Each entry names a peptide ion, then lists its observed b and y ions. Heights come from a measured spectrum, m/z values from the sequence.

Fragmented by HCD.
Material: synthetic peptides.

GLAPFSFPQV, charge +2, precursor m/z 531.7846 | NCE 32
mz 118.0863 intensity 24 y1
mz 171.1128 intensity 96 b2
mz 242.1499 intensity 18 b3
mz 343.1976 intensity 100 y3
mz 490.2660 intensity 15 y4
mz 821.4192 intensity 19 y7

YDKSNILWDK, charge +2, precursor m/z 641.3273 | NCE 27
mz 147.1128 intensity 22 y1
mz 262.1397 intensity 40 y2
mz 279.0975 intensity 13 b2
mz 407.1925 intensity 7 b3
mz 448.2191 intensity 42 y3
mz 494.2245 intensity 7 b4
mz 502.2822 intensity 100 y8(2+)
mz 559.7957 intensity 53 y9(2+)
mz 561.3031 intensity 31 y4
mz 568.2745 intensity 2 b9(2+)
mz 608.2675 intensity 5 b5
mz 674.3872 intensity 8 y5
mz 721.3515 intensity 18 b6
mz 788.4301 intensity 22 y6
mz 834.4356 intensity 22 b7
mz 875.4622 intensity 77 y7
mz 1003.5571 intensity 28 y8
mz 1020.5149 intensity 11 b8
mz 1118.5841 intensity 15 y9
mz 1135.5419 intensity 16 b9

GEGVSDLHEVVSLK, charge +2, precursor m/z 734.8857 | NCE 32
mz 147.1128 intensity 69 y1
mz 187.0713 intensity 42 b2
mz 244.0928 intensity 84 b3
mz 260.1969 intensity 35 y2
mz 343.1612 intensity 14 b4
mz 347.2289 intensity 56 y3
mz 406.2372 intensity 9 y7(2+)
mz 430.1932 intensity 3 b5
mz 446.2973 intensity 25 y4
mz 462.7793 intensity 12 y8(2+)
mz 520.2928 intensity 4 y9(2+)
mz 545.2202 intensity 4 b6
mz 545.3657 intensity 26 y5
mz 563.8088 intensity 58 y10(2+)
mz 613.3430 intensity 17 y11(2+)
mz 641.8537 intensity 57 y12(2+)
mz 658.3043 intensity 5 b7
mz 674.4083 intensity 40 y6
mz 706.3750 intensity 7 y13(2+)
mz 795.3632 intensity 17 b8
mz 811.4672 intensity 62 y7
mz 1023.4742 intensity 28 b10
mz 1039.5782 intensity 28 y9
mz 1122.5426 intensity 26 b11
mz 1126.6102 intensity 100 y10
mz 1209.5746 intensity 16 b12
mz 1225.6787 intensity 4 y11
mz 1282.7002 intensity 15 y12
mz 1322.6587 intensity 9 b13

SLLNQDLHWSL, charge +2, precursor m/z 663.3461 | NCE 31
mz 110.0706 intensity 10 imm H
mz 132.1019 intensity 8 y1
mz 201.1234 intensity 100 b2
mz 219.1339 intensity 8 y2
mz 314.2074 intensity 15 b3
mz 405.2133 intensity 7 y3
mz 428.2504 intensity 3 b4
mz 506.7460 intensity 4 y8(2+)
mz 542.2722 intensity 43 y4
mz 563.2880 intensity 5 y9(2+)
mz 655.3562 intensity 13 y5
mz 770.3832 intensity 17 y6
mz 898.4418 intensity 16 y7
mz 921.4789 intensity 4 b8
mz 1012.4847 intensity 62 y8
mz 1107.5582 intensity 4 b9
mz 1125.5687 intensity 34 y9
mz 1194.5902 intensity 4 b10

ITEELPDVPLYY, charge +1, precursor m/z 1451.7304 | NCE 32
mz 182.0812 intensity 2 y1
mz 215.1390 intensity 15 b2
mz 344.1816 intensity 11 b3
mz 345.1445 intensity 55 y2
mz 458.2286 intensity 4 y3
mz 473.2242 intensity 100 b4
mz 555.2813 intensity 76 y4
mz 586.3083 intensity 25 b5
mz 654.3497 intensity 8 y5
mz 683.3610 intensity 6 b6
mz 798.3880 intensity 3 b7
mz 866.4294 intensity 9 y7
mz 897.4564 intensity 10 b8
mz 979.5135 intensity 1 y8
mz 994.5092 intensity 1 b9
mz 1270.6565 intensity 1 b11

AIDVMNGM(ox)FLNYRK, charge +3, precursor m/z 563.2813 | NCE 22
mz 147.1128 intensity 1 y1
mz 185.1284 intensity 17 b2
mz 300.1554 intensity 8 b3
mz 303.2139 intensity 1 y2
mz 399.2238 intensity 2 b4
mz 522.7684 intensity 2 y8(2+)
mz 530.2643 intensity 1 b5
mz 579.7899 intensity 6 y9(2+)
mz 645.3101 intensity 20 y10(2+)
mz 693.4042 intensity 1 y5
mz 694.8443 intensity 13 y11(2+)
mz 752.3578 intensity 100 y12(2+)
mz 808.8998 intensity 2 y13(2+)
mz 840.4727 intensity 1 y6
mz 1044.5295 intensity 1 y8

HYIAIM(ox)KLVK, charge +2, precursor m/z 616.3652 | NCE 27
mz 147.1128 intensity 14 y1
mz 246.1812 intensity 14 y2
mz 301.1295 intensity 100 b2
mz 414.2136 intensity 14 b3
mz 437.2362 intensity 4 b7(2+)
mz 485.2507 intensity 11 b4
mz 493.7782 intensity 20 b8(2+)
mz 543.3124 intensity 29 b9(2+)
mz 547.8358 intensity 18 y9(2+)
mz 598.3348 intensity 35 b5
mz 747.4797 intensity 4 y6
mz 818.5168 intensity 28 y7
mz 931.6009 intensity 80 y8
mz 1085.6176 intensity 4 b9
mz 1094.6642 intensity 29 y9